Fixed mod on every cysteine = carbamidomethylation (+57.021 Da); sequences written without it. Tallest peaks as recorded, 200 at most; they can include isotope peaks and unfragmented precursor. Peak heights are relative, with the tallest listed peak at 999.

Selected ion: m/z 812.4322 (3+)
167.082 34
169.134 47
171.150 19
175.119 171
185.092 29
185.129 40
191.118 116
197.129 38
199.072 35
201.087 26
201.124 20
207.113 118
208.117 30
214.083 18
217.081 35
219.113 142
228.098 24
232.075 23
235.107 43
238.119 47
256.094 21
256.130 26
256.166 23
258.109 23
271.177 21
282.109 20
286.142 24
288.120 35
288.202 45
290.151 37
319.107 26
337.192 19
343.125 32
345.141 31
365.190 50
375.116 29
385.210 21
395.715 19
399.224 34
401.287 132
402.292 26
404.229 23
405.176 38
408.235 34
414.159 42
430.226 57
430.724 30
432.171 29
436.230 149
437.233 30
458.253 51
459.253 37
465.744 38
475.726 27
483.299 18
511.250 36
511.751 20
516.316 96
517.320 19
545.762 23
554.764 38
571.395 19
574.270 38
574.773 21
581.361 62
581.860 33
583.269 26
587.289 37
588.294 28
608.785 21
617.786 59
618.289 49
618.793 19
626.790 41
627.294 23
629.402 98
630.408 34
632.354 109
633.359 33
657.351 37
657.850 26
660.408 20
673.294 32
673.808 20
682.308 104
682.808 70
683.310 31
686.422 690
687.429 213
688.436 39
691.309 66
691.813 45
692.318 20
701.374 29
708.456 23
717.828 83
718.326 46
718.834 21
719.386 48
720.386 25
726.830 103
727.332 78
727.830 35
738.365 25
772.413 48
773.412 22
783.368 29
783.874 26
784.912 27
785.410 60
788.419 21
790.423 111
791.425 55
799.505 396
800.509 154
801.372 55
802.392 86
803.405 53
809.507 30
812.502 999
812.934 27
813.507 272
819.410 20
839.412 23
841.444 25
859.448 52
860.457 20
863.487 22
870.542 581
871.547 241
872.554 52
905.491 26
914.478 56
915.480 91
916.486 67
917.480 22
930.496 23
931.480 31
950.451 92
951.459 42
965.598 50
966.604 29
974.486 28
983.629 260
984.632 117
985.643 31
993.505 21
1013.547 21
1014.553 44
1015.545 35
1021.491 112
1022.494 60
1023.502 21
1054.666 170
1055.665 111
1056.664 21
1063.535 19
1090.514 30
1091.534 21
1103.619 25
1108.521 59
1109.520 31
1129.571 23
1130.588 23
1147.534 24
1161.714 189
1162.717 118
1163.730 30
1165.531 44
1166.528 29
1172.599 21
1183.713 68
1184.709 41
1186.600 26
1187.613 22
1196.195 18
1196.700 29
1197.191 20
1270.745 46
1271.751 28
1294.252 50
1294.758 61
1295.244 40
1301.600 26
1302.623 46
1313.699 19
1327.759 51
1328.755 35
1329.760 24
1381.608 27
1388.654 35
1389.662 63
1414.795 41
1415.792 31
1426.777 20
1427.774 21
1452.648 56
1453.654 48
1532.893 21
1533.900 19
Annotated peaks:
internal PV-CO 169.134
y1 175.119
internal AI 185.129
internal PV 197.129
internal SE-H2O 199.072
internal EA 201.087
internal SE 217.081
internal AC 232.075
internal AIA 256.166
y2-NH3 271.177
internal GLD 286.142
internal SEA 288.120
y2 288.202
internal SAC 319.107
internal GSEA 345.141
b4 365.190
internal EAIA 385.210
b9(2+) 395.715
internal LGLD 399.224
y3 401.287
y3 iso1 402.292
a5 408.235
b5 436.230
b5 iso1 437.233
b10(2+) 475.726
b11(2+) 511.250
b11(2+) iso1 511.751
y4 516.316
y4 iso1 517.320
b12-H2O(2+) 545.762
b12(2+) 554.764
b13-H2O(2+) 574.270
b13-H2O(2+) iso1 574.773
b13(2+) 583.269
b14-H2O(2+) 617.786
b14-H2O(2+) iso1 618.289
b14-H2O(2+) iso2 618.793
b14(2+) 626.790
b14(2+) iso1 627.294
y5 629.402
y5 iso1 630.408
b7 632.354
b7 iso1 633.359
b15-H2O(2+) 682.308
b15-H2O(2+) iso1 682.808
b15-H2O(2+) iso2 683.310
y6 686.422
y6 iso1 687.429
y6 iso2 688.436
b15(2+) 691.309
b15(2+) iso1 691.813
b15(2+) iso2 692.318
b8-H2O 701.374
b16-H2O(2+) 717.828
b16-H2O(2+) iso1 718.326
b16-H2O(2+) iso2 718.834
b8 719.386
b8 iso1 720.386
b16(2+) 726.830
b16(2+) iso1 727.332
b16(2+) iso2 727.830
b9-H2O 772.413
b9-H2O iso1 773.412
b17(2+) 783.368
b17(2+) iso1 783.874
b9 790.423
b9 iso1 791.425
y7 799.505
y7 iso1 800.509
y8 870.542
y8 iso1 871.547
y8 iso2 872.554
b10 950.451
b10 iso1 951.459
y9 983.629
y9 iso1 984.632
y9 iso2 985.643
b11 1021.491
b11 iso1 1022.494
b11 iso2 1023.502
y10 1054.666
y10 iso1 1055.665
y10 iso2 1056.664
b12-H2O 1090.514
b12 1108.521
b12 iso1 1109.520
b13-H2O 1147.534
b13 1165.531
b13 iso1 1166.528
y11 1183.713
y11 iso1 1184.709
y12 1270.745
y12 iso1 1271.751
y13 1327.759
y13 iso1 1328.755
y13 iso2 1329.760
b15 1381.608
y14 1414.795
y14 iso1 1415.792
b16 1452.648
b16 iso1 1453.654
Top hit: AGVHAPVSACASGSEAIALGLDIIR, 99%
Mods: only the fixed ones
Elemental formula: C104H175N31O34S
Theoretical neutral mass: 2434.2638 Da
Error: +4.5 ppm
Intensity explained: 59%
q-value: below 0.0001
Source protein: Beta-ketoacyl-ACP synthase II (fab, Q0RE11)
Observed mass: 2434.275 Da

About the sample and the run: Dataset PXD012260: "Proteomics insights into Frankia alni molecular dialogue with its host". Sample organism: Frankia alni ACN14a. Recorded for this sample: strain: ACN14a. enzyme=trypsin. Which instrument? Q Exactive.